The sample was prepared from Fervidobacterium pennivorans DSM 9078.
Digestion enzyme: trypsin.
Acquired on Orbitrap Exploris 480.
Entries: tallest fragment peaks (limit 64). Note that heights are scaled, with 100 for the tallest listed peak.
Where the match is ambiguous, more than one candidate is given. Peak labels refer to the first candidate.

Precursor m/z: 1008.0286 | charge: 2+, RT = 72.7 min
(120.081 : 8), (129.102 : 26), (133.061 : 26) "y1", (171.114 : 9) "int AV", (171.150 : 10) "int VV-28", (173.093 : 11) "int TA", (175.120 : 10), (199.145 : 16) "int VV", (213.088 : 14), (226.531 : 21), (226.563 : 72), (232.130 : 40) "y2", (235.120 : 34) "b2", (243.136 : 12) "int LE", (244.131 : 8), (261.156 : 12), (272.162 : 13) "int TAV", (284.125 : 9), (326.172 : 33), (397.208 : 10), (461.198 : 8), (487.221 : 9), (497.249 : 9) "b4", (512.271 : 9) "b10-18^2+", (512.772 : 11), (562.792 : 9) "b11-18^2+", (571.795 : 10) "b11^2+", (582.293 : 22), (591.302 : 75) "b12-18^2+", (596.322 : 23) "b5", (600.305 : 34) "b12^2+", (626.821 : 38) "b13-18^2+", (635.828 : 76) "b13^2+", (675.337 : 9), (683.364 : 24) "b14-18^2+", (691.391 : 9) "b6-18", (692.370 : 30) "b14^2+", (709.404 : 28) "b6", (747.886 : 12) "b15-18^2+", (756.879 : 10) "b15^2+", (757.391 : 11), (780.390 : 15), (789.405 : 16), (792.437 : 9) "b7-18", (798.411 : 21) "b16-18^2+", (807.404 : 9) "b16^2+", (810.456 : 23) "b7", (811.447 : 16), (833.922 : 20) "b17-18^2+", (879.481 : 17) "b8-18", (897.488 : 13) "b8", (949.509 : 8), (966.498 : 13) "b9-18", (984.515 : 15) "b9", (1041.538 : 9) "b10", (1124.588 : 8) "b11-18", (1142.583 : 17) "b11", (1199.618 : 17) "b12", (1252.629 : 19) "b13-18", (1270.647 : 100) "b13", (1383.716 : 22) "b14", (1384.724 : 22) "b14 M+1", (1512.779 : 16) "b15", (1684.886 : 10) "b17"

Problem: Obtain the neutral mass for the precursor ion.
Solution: (m/z − 1.00728) × 2 = 2014.043 Da.

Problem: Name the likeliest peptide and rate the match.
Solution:
  HPVYVLTSSGTGALETAVVN - 0.99